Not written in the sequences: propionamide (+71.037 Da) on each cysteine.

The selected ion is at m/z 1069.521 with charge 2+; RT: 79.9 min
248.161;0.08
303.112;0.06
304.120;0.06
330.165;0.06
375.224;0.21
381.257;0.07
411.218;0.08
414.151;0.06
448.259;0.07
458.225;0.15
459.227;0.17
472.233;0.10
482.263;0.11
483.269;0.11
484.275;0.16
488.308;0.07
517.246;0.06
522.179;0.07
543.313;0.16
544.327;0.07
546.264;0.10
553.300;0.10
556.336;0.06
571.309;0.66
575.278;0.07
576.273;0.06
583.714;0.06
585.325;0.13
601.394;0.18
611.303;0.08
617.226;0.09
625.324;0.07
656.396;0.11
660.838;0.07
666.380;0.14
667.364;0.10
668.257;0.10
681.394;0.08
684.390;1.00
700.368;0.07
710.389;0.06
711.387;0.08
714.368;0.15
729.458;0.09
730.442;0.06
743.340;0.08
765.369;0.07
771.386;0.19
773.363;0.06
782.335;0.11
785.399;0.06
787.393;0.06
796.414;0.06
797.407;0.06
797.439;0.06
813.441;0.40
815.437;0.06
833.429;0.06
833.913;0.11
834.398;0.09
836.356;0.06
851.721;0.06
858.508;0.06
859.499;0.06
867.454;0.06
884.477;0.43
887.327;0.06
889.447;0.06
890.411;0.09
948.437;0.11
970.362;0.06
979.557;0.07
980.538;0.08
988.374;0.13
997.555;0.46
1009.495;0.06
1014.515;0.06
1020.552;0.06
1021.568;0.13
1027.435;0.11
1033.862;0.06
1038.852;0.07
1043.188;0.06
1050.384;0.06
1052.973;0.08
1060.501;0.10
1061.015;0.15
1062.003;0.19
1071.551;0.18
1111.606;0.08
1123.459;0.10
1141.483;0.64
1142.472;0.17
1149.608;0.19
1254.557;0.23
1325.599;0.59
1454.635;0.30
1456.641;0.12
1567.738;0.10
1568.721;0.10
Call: VTEQLIEAINN[Ammonia-loss]GDFEAYTK
Confidence: 55%
Other contenders: VTEQLIEAIN[Ammonia-loss]NGDFEAYTK, 15%
These differ only in where the modification sits.
Measured neutral mass: 2137.027 Da
Assigned peaks (top candidate):
- 248.161: y2
- 411.218: y3
- 482.263: y4
- 611.303: y5
- 1027.435: y9
- 1141.483: y10
- 1254.557: y11
- 1325.599: y12
- 1454.635: y13
- 1567.738: y14
- 330.165: b3
- 458.225: b4
- 571.309: b5
- 684.390: b6
- 813.441: b7
- 884.477: b8
- 997.555: b9
- 1111.606: b10
- 1123.459: y10-H2O
- 553.300: b5-H2O
- 666.380: b6-H2O
- 667.364: b6-NH3
- 796.414: b7-NH3
- 867.454: b8-NH3
- 979.557: b9-H2O
- 980.538: b9-NH3
- 543.313: a5
- 656.396: a6
- 1060.501: precursor-H2O++
- 1061.015: precursor-NH3++
- 484.275: int EQLI

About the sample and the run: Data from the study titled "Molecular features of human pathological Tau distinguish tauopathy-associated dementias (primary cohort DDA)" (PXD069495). The sample material stems from Homo sapiens. Conditions of this sample: material: cerebral cortex; clinical group: chronic traumatic encephalopathy; extract: sarkosyl-insoluble fraction. The digest was prepared with trypsin. Instrument | timsTOF Pro.